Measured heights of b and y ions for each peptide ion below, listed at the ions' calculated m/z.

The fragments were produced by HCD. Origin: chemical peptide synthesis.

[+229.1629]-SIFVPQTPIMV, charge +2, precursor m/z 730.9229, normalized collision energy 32
```
249.127 / 17 [y2]
317.202 / 1 [b1]
430.286 / 5 [b2]
459.264 / 17 [y4]
560.311 / 4 [y5]
577.355 / 25 [b3]
676.423 / 100 [b4]
785.423 / 4 [y7]
901.534 / 17 [b6]
1002.582 / 30 [b7]
1212.719 / 4 [b9]
```

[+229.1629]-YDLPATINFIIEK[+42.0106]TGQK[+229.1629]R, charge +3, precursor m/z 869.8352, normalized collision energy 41
```
175.119 / 13 [y1]
393.234 / 11 [b1]
409.756 / 3 [y5++]
494.809 / 5 [y6++]
508.260 / 100 [b2]
559.330 / 4 [y7++]
615.872 / 6 [y8++]
621.345 / 50 [b3]
717.457 / 7 [y4]
789.434 / 26 [b5]
818.505 / 10 [y5]
890.482 / 26 [b6]
910.036 / 4 [y13++]
988.610 / 11 [y6]
1003.566 / 6 [b7]
1117.609 / 22 [b8]
1230.737 / 17 [y8]
1264.677 / 4 [b9]
1343.821 / 8 [y9]
1490.889 / 4 [y10]
```

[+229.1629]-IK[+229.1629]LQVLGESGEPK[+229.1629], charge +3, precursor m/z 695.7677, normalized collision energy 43
```
237.168 / 4 [y2++]
343.254 / 11 [b1]
350.760 / 16 [b2++]
376.276 / 14 [y1]
407.302 / 22 [b3++]
471.331 / 100 [b4++]
473.328 / 89 [y2]
520.865 / 29 [b5++]
577.407 / 11 [b6++]
602.371 / 2 [y3]
605.918 / 10 [b7++]
659.393 / 7 [y4]
670.439 / 6 [b8++]
700.512 / 7 [b2]
713.955 / 2 [b9++]
742.466 / 2 [b10++]
746.425 / 10 [y5]
806.987 / 2 [b11++]
813.596 / 5 [b3]
872.024 / 1 [y12++]
875.467 / 3 [y6]
932.489 / 10 [y7]
941.655 / 8 [b4]
1040.723 / 3 [b5]
1045.573 / 4 [y8]
1144.641 / 1 [y9]
1153.807 / 1 [b6]
```

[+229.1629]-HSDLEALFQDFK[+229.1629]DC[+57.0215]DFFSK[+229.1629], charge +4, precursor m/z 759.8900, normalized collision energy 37
```
285.148 / 23 [b3++]
341.690 / 24 [b4++]
376.276 / 27 [y1]
406.211 / 58 [b5++]
441.730 / 100 [b6++]
463.308 / 42 [y2]
498.272 / 10 [b7++]
569.288 / 38 [b3]
610.376 / 29 [y3]
682.372 / 15 [b4]
757.445 / 16 [y4]
811.415 / 25 [b5]
826.431 / 25 [y9++]
872.472 / 6 [y5]
882.452 / 55 [b6]
883.945 / 29 [y10++]
947.974 / 24 [y11++]
995.536 / 23 [b7]
1021.508 / 20 [y12++]
1032.502 / 5 [y6]
1142.604 / 7 [b8]
```

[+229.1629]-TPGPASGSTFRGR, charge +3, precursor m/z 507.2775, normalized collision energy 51
```
175.119 / 14 [y1]
232.140 / 11 [y2]
268.159 / 2 [y4++]
331.218 / 42 [b1]
362.198 / 1 [y6++]
434.225 / 3 [y8++]
469.744 / 1 [y9++]
485.292 / 100 [b3]
518.270 / 17 [y10++]
535.310 / 2 [y4]
546.781 / 10 [y11++]
595.307 / 8 [y12++]
636.358 / 2 [y5]
653.382 / 2 [b5]
867.443 / 3 [y8]
938.480 / 2 [y9]
1092.554 / 3 [y11]
```

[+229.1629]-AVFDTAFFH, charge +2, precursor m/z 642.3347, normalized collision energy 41
```
156.077 / 100 [y1]
301.207 / 17 [b1]
303.145 / 18 [y2]
400.276 / 22 [b2]
450.214 / 2 [y3]
547.344 / 11 [b3]
662.371 / 43 [b4]
763.419 / 31 [b5]
834.456 / 32 [b6]
981.524 / 6 [b7]
```

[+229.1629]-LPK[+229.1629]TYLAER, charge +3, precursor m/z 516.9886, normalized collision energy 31
```
175.119 / 68 [y1]
304.162 / 1 [y2]
343.254 / 42 [b1]
375.199 / 2 [y3]
399.286 / 6 [b3++]
449.810 / 10 [b4++]
488.283 / 3 [y4]
531.342 / 24 [b5++]
555.329 / 2 [y7++]
587.884 / 32 [b6++]
603.856 / 100 [y8++]
623.402 / 35 [b7++]
651.346 / 3 [y5]
687.924 / 72 [b8++]
752.394 / 3 [y6]
```